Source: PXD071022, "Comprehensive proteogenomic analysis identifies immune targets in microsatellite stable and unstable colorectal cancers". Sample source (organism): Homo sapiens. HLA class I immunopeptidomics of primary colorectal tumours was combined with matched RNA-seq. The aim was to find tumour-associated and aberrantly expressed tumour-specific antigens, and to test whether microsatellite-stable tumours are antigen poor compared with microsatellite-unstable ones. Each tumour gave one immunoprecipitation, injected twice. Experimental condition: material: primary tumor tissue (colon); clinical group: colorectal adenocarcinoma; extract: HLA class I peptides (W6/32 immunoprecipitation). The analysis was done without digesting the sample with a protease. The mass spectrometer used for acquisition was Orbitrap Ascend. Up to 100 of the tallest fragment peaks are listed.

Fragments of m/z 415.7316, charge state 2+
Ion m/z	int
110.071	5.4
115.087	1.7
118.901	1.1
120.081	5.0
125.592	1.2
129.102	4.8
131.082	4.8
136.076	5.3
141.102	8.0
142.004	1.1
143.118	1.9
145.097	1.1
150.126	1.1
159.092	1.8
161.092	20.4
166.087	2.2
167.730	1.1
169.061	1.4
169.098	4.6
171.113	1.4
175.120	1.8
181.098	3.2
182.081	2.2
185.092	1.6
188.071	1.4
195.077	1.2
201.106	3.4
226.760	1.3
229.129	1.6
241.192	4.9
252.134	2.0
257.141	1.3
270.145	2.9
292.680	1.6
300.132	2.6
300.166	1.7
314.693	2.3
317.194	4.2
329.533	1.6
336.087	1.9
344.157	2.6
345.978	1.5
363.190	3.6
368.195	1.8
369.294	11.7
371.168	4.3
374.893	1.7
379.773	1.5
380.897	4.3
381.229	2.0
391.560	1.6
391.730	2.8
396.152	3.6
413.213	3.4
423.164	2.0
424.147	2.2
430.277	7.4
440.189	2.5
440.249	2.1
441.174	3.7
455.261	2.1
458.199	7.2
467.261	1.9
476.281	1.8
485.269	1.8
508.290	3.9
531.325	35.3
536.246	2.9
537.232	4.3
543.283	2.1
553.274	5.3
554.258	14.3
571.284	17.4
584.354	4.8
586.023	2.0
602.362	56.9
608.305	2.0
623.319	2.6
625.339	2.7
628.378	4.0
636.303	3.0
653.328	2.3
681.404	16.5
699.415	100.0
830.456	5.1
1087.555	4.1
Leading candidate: MPATLARA, 0.99
Modified residues: none | Chemical formula: C35H63N11O10S | Calculated mass: 829.4480 Da | Error: +0.8 ppm | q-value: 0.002 | Residues the ladder does not order: A6-A8
Ion assignments:
y(3) +ARA 317.194
y(4) +L 430.277
y(5) +T 531.325
y(6) +A 602.362
y(7) +P 699.415
y(2)-NH3 229.129
y(3)-NH3 300.166
y(6)-H2O 584.354
y(6)-H2O++ 292.680
y(7)-H2O 681.404
a(2) 201.106
parent 830.456
internal PA-CO 141.102
internal PA 169.098
internal PAT-H2O 252.134
internal PAT 270.145